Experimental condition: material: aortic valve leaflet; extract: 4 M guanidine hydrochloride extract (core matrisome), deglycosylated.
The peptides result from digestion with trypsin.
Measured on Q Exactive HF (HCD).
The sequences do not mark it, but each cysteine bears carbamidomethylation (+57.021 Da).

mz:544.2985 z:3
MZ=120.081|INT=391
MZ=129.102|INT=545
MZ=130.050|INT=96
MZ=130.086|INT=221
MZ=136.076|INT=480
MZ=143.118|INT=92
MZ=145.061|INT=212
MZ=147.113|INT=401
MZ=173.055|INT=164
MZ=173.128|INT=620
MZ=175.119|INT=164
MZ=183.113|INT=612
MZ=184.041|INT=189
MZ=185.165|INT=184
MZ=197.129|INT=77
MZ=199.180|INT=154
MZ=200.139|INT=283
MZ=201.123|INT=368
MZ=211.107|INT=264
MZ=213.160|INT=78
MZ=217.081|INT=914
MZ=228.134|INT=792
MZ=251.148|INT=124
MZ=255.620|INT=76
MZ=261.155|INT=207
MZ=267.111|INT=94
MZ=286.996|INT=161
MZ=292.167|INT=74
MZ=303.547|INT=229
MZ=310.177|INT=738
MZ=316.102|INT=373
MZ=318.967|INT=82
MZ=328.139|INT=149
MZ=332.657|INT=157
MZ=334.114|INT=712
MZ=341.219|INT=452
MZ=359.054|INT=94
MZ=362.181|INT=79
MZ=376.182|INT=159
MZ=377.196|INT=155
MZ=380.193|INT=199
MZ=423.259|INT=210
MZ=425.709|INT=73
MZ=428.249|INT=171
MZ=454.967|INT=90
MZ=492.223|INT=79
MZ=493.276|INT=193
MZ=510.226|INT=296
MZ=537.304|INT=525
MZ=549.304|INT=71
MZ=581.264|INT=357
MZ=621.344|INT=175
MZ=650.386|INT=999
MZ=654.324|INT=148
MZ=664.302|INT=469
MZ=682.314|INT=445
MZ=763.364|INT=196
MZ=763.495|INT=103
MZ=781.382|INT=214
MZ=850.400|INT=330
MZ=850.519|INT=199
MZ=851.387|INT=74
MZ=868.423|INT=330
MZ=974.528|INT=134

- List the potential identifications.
  DGSLHATVSIINIYK - 99%

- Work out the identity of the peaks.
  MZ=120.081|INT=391 [none]
MZ=129.102|INT=545 [y1-H2O]
MZ=130.050|INT=96 [none]
MZ=130.086|INT=221 [y1-NH3]
MZ=136.076|INT=480 [Imm-Y]
MZ=143.118|INT=92 [none]
MZ=145.061|INT=212 [a2]
MZ=147.113|INT=401 [y1]
MZ=173.055|INT=164 [b2]
MZ=173.128|INT=620 [internal SL-CO]
MZ=175.119|INT=164 [none]
MZ=183.113|INT=612 [internal SL-H2O]
MZ=184.041|INT=189 [none]
MZ=185.165|INT=184 [none]
MZ=197.129|INT=77 [none]
MZ=199.180|INT=154 [none]
MZ=200.139|INT=283 [internal IN-CO]
MZ=201.123|INT=368 [internal SL]
MZ=211.107|INT=264 [none]
MZ=213.160|INT=78 [none]
MZ=217.081|INT=914 [none]
MZ=228.134|INT=792 [internal IN]
MZ=251.148|INT=124 [internal LH]
MZ=255.620|INT=76 [b5++]
MZ=261.155|INT=207 [none]
MZ=267.111|INT=94 [none]
MZ=286.996|INT=161 [none]
MZ=292.167|INT=74 [y2-H2O]
MZ=303.547|INT=229 [none]
MZ=310.177|INT=738 [y2]
MZ=316.102|INT=373 [none]
MZ=318.967|INT=82 [none]
MZ=328.139|INT=149 [none]
MZ=332.657|INT=157 [b7-H2O++]
MZ=334.114|INT=712 [none]
MZ=341.219|INT=452 [internal IIN]
MZ=359.054|INT=94 [none]
MZ=362.181|INT=79 [none]
MZ=376.182|INT=159 [none]
MZ=377.196|INT=155 [none]
MZ=380.193|INT=199 [none]
MZ=423.259|INT=210 [y3]
MZ=425.709|INT=73 [b9-H2O++]
MZ=428.249|INT=171 [internal SIIN]
MZ=454.967|INT=90 [none]
MZ=492.223|INT=79 [b5-H2O]
MZ=493.276|INT=193 [none]
MZ=510.226|INT=296 [b5]
MZ=537.304|INT=525 [y4]
MZ=549.304|INT=71 [none]
MZ=581.264|INT=357 [b6]
MZ=621.344|INT=175 [y11-NH3++]
MZ=650.386|INT=999 [y5]
MZ=654.324|INT=148 [a7]
MZ=664.302|INT=469 [b7-H2O]
MZ=682.314|INT=445 [b7]
MZ=763.364|INT=196 [b8-H2O]
MZ=763.495|INT=103 [none]
MZ=781.382|INT=214 [b8]
MZ=850.400|INT=330 [b9-H2O]
MZ=850.519|INT=199 [none]
MZ=851.387|INT=74 [none]
MZ=868.423|INT=330 [b9]
MZ=974.528|INT=134 [none]

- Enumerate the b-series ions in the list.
  b2, b5, b6, b7, b8 and b9.